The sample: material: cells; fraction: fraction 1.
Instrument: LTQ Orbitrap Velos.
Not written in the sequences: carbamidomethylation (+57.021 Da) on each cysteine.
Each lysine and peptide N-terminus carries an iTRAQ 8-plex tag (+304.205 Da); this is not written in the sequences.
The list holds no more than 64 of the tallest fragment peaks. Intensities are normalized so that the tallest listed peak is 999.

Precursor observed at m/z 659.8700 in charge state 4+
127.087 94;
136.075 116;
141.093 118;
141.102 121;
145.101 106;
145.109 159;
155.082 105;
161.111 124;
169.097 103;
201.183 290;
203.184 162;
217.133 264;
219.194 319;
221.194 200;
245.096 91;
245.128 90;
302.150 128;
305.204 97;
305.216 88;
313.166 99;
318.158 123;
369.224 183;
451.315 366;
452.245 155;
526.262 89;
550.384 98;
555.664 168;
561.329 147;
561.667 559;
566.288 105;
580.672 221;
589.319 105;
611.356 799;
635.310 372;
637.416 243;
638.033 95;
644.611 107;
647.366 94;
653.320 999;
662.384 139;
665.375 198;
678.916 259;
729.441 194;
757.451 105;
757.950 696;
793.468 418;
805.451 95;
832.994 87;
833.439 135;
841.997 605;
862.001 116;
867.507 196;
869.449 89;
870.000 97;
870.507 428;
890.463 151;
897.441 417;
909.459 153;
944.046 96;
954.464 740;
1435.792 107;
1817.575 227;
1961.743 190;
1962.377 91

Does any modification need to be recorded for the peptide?
Yes. On the peptide: oxidation on M1.

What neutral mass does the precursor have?
Using (m/z − 1.00728) × 4, the mass is 2635.451 Da.

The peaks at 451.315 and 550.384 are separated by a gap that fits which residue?
The gap amounts to 99.069; the matching residue is valine (V) at residue mass 99.068.

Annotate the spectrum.
451.32: y1 +K
550.38: y2 +V
637.42: y3 +S
867.51: y5 +TE
678.92: y7++ +GK
729.44: y8++ +T
757.95: y9++ +G
793.47: y10++ +A
842.00: y11++ +P
561.67: y11+++
870.51: y12++ +G
580.67: y12+++
944.05: y13++ +F
452.25: b1 +M(ox)
566.29: b3 +GG
653.32: b4 +S
897.44: b6 +PF
954.46: b7 +G
832.99: y11-H2O++
589.32: b4-CH4SO
635.31: b4-H2O
833.44: b6-CH4SO
890.46: b7-CH4SO
869.45: a6
127.09: int(GP-CO)
141.10: int(PA-CO)
155.08: int(GP)
169.10: int(PA)
217.13: int(PF-CO)
245.13: int(PF)
302.15: int(PFG)
305.22: tag ion

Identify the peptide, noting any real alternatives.
M(ox)GGSPFGPAGTGKTESVK
Estimated confidence: almost certain, 99%

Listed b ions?
b1, b3, b4, b6 and b7.

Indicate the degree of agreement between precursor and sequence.
Calculated m/z: 659.8675; error: +3.8 ppm.

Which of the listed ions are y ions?
y1, y2, y3, y5, y7, y8, y9, y10, y11, y12 and y13.

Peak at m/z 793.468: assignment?
The peak at m/z 793.468 belongs to y10++, i.e. the last 10 residues (AGTGKTESVK), charge 2+.